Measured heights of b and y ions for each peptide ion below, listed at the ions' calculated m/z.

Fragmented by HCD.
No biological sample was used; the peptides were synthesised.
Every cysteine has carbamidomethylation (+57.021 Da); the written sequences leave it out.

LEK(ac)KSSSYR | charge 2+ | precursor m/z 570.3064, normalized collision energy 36
175.119 14 y1
243.134 12 b2
338.182 3 y2
364.190 5 y6^2
413.239 14 b3
425.214 5 y3
449.243 60 y7^2
512.246 18 y4
513.764 15 y8^2
599.278 100 y5
727.373 79 y6
897.479 43 y7
1026.521 11 y8

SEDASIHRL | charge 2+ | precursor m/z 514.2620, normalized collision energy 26
217.082 48 b2
288.203 18 y2
313.193 4 y5^2
332.109 47 b3
348.711 14 y6^2
403.146 11 b4
406.225 45 y7^2
425.262 42 y3
448.715 23 b8^2
470.746 13 y8^2
490.178 9 b5
538.346 28 y4
603.262 2 b6
625.378 62 y5
696.415 38 y6
740.321 9 b7
811.442 100 y7
940.485 2 y8

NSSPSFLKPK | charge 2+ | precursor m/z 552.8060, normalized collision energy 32
147.113 4 y1
202.082 78 b2
244.166 35 y2
289.114 11 b3
360.226 1 y6^2
372.261 14 y3
408.753 55 y7^2
452.269 31 y8^2
485.345 9 y4
495.785 8 y9^2
632.413 11 y5
719.445 18 y6
733.352 2 b7
816.498 100 y7
903.530 32 y8
990.562 5 y9

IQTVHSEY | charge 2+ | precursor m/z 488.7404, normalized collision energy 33
182.081 47 y1
242.150 44 b2
290.166 2 b5^2
311.124 2 y2
333.682 2 b6^2
343.198 6 b3
398.156 4 y3
432.198 3 y7^2
535.215 100 y4
579.325 3 b5
634.283 13 y5
735.331 55 y6
795.400 4 b7
863.389 18 y7

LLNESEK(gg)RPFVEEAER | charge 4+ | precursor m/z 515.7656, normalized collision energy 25
175.119 5 y1
188.103 1 y3^2
227.175 15 b2
304.162 4 y2
341.218 2 b3
375.199 14 y3
458.909 1 y10^3
470.261 2 b4
476.593 2 b11^3
488.740 1 y8^2
504.241 22 y4
519.607 3 b12^3
530.934 7 y12^3
562.621 2 b13^3
566.791 5 y9^2
573.948 11 y13^3
611.962 100 y14^3
633.284 21 y5
649.657 71 y15^3
664.852 6 b10^2
687.860 10 y10^2
714.386 9 b11^2
732.352 3 y6
752.381 8 y11^2
778.907 8 b12^2
795.897 39 y12^2
843.428 2 b13^2
860.418 14 y13^2
917.440 4 y14^2
976.473 2 y8

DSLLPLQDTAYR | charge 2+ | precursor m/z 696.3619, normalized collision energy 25
203.066 2 b2
316.150 37 b3
429.234 13 b4
482.248 28 y8^2
510.267 2 y4
538.790 10 y9^2
625.294 2 y5
753.353 4 y6
866.437 2 y7
963.489 100 y8
1076.573 6 y9

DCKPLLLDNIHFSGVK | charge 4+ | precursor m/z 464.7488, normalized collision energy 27
147.113 11 y1
246.181 1 y2
276.065 10 b2
303.203 3 y3
307.652 3 b5^2
337.685 5 y6^2
364.194 3 b6^2
377.205 7 y10^3
390.235 7 y4
394.227 3 y7^2
404.160 4 b3
414.900 3 y11^3
451.248 17 y8^2
484.945 3 y13^3
501.213 4 b4
508.762 69 y9^2
527.643 11 y14^3
537.303 14 y5
565.304 100 y10^2
580.987 3 y15^3
614.297 24 b5
621.846 23 y11^2
674.362 27 y6
678.388 3 y12^2
726.914 6 y13^2
727.381 17 b6
787.446 5 y7
805.903 2 b14^2
901.489 4 y8
1016.516 6 y9

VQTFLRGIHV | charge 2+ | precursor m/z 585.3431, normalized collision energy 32
118.086 3 y1
228.134 42 b2
255.145 47 y2
329.182 8 b3
401.732 1 b7^2
421.256 2 y7^2
425.251 3 y4
471.780 9 y8^2
526.804 43 b9^2
535.809 42 y9^2
581.352 8 y5
694.436 11 y6
745.436 3 b6
802.457 7 b7
841.504 26 y7
915.541 53 b8
942.552 100 y8
1052.600 5 b9
1070.611 9 y9

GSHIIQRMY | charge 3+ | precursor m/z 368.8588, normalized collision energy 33
182.081 90 y1
282.120 100 b3
395.204 39 b4
396.727 33 b7^2
469.223 43 y3
597.281 82 y4
710.365 19 y5
823.449 19 y6

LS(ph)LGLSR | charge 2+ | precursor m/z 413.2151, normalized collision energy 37
175.119 37 y1
262.151 16 y2
281.090 4 b2
375.235 11 y3
432.257 100 y4
545.341 35 y5

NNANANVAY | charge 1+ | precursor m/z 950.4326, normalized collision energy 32
229.093 70 b2
253.118 4 y2
300.130 100 b3
414.173 40 b4
485.210 78 b5
599.253 18 b6
698.322 37 b7

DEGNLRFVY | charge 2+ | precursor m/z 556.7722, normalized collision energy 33
182.081 46 y1
245.077 32 b2
281.150 6 y2
302.098 5 b3
343.167 4 b6^2
416.141 4 b4
416.701 1 b7^2
529.225 2 b5
584.319 20 y4
685.326 24 b6
697.403 24 y5
811.446 14 y6
832.395 30 b7
868.468 100 y7
931.463 22 b8

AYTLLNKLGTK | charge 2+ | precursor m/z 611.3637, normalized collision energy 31
147.113 86 y1
235.108 68 b2
248.160 8 y2
305.182 27 y3
336.155 68 b3
387.248 9 y7^2
418.266 25 y4
443.790 26 y8^2
449.239 12 b4
494.314 74 y9^2
546.361 11 y5
562.324 6 b5
575.845 29 y10^2
660.404 67 y6
773.488 100 y7
886.572 49 y8
917.545 7 b8
987.620 79 y9

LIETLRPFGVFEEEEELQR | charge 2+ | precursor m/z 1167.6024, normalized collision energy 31
175.119 37 y1
227.175 11 b2
416.262 34 y3
457.266 7 b4
545.304 30 y4
674.347 16 y5
726.451 45 b6
766.411 6 b13^2
803.389 15 y6
932.432 19 y7
939.473 9 y15^2
959.975 7 b16^2
970.572 7 b8
989.997 100 y16^2
1054.518 6 y17^2
1061.475 7 y8
1208.543 14 y9
1273.730 8 b11
1364.633 12 y11
1402.773 24 b12
1511.701 9 y12
1531.816 19 b13
1608.754 84 y13
1660.858 18 b14
1789.901 18 b15
1918.943 17 b16